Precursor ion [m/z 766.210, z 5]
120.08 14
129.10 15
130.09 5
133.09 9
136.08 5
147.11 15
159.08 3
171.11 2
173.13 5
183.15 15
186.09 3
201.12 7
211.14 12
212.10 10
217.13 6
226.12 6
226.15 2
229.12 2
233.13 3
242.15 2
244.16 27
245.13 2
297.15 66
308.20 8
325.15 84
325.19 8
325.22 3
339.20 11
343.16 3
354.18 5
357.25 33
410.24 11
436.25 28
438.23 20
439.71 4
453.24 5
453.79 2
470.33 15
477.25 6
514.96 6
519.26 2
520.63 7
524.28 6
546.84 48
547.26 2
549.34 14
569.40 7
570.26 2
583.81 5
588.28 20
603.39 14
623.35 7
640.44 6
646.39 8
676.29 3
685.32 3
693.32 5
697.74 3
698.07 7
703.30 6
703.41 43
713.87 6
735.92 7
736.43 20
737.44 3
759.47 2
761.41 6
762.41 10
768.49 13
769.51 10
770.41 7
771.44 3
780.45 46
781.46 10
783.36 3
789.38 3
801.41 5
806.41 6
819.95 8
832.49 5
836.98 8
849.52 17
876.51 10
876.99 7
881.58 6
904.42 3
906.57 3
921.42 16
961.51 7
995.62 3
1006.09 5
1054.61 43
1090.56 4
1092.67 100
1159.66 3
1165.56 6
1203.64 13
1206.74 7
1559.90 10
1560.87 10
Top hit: LSSSFGNLDPFGTGQ[Deamidated]PLPPLQIPQQTAQHSIVLPLK
Match confidence: moderate
Not ruled out: LSSSFGNLDPFGTGQPLPPLQIPQQTAQHSIVLPLK selected as M+1 (very weak)
Protein match: Protein transport protein Sec31A (SEC31A, O94979)
Position in protein: 349-384
Organism: Homo sapiens
Annotation for the leading candidate: 147.11 -> y1 | 357.25 -> y3 | 470.33 -> y4 | 569.40 -> y5 | 769.51 -> y7 | 906.57 -> y8 | 453.79 -> y8^2 | 780.45 -> y14^2 | 520.63 -> y14^3 | 836.98 -> y15^2 | 1006.09 -> y18^2 | 1054.61 -> y19^2 | 703.41 -> y19^3 | 201.12 -> b2 | 693.32 -> b7 | 806.41 -> b8 | 921.42 -> b9 | 1165.56 -> b11 | 129.10 -> y1-18 | 130.09 -> y1-17 | 771.44 -> y14-18^2 | 676.29 -> b7-17 | 789.38 -> b8-17 | 173.13 -> a2 | 308.20 -> internal-PLP | 339.20 -> internal-PLQ | 343.16 -> internal-NLD | 354.18 -> internal-PQQ | 436.25 -> internal-PPLQ | 549.34 -> internal-PPLQI | 646.39 -> internal-PLPPLQ | 120.08 -> imm. F

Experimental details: This sample is of Homo sapiens origin. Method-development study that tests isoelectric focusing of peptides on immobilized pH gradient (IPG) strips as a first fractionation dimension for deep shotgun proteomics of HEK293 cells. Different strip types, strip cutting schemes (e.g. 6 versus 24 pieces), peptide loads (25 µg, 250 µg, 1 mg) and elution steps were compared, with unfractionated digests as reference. Experimental condition: run type: fraction series; strain: HEK293; material: cells; dose: 1 mg peptide; fraction: 04. The sample was digested using trypsin. The experiment used HCD for fragmentation.